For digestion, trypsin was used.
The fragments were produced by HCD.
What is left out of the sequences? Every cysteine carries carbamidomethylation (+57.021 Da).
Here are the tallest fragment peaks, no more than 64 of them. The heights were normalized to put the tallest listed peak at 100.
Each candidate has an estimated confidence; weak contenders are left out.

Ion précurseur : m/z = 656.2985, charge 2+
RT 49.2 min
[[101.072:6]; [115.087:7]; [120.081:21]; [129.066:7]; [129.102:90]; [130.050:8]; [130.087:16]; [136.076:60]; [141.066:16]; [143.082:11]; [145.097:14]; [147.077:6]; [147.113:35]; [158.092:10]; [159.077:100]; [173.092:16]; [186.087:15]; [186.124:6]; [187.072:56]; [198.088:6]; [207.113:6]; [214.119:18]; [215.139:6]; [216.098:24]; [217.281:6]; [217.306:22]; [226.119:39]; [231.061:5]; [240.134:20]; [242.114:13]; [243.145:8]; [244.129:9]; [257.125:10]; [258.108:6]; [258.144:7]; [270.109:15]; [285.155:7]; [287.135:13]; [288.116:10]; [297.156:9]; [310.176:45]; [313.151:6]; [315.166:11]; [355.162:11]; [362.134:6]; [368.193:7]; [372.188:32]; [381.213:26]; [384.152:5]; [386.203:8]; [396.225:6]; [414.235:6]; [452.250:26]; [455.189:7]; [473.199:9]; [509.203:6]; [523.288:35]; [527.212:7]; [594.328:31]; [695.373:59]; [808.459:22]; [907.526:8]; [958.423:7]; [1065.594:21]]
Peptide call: ESYFVDAQPQQ, favoured
Measured neutral mass: 1310.582 Da
Peak identities: 101.072 Q immonium; 120.081 F immonium; 129.066 y1-H2O; 130.050 y1-NH3; 136.076 Y immonium; 147.077 y1; 257.125 y2-H2O; 258.108 y2-NH3; 355.162 y3-NH3; 362.134 b3-H2O; 372.188 y3; 509.203 b4-H2O; 527.212 b4